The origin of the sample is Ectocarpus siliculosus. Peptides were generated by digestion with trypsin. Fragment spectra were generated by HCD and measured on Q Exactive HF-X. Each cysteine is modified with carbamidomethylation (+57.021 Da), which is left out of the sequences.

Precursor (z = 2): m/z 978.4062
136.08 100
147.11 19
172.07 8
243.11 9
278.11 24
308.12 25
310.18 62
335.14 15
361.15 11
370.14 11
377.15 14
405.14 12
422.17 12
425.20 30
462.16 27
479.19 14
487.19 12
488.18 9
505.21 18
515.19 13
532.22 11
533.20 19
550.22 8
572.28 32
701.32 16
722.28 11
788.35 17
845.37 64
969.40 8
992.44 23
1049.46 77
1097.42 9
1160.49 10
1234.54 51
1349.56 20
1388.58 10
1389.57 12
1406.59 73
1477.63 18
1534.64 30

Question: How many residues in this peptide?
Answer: Number of residues: 19.

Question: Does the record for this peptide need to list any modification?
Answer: No modification to report.

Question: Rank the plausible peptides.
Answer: {"SGYNGAGDGQGFGSEFDYK": "99%"}

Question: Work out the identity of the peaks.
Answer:
136.08 → Imm-Y
147.11 → y1
172.07 → internal NG
243.11 → internal NGA
278.11 → internal YN
308.12 → b3
310.18 → y2
335.14 → internal GYN
405.14 → b4-NH3
422.17 → b4
425.20 → y3
462.16 → b5-NH3
479.19 → b5
532.22 → b6-H2O
533.20 → b6-NH3
550.22 → b6
701.32 → y5
722.28 → b8
788.35 → y6
845.37 → y7
969.40 → p-H2O++
992.44 → y8
1049.46 → y9
1160.49 → y10-NH3
1234.54 → y11
1349.56 → y12
1388.58 → y13-H2O
1389.57 → y13-NH3
1406.59 → y13
1477.63 → y14
1534.64 → y15

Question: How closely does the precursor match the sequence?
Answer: The mass error is +0.5 ppm, as the calculated m/z is 978.4058.

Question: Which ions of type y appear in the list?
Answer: y1, y2, y3, y5, y6, y7, y8, y9, y11, y12, y13, y14 and y15.

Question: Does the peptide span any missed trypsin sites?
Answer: Missed cleavages: none.

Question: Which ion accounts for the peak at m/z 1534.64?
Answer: The peak at m/z 1534.64 is the ion y15, which here means the last 15 residues (GAGDGQGFGSEFDYK), charge 1+.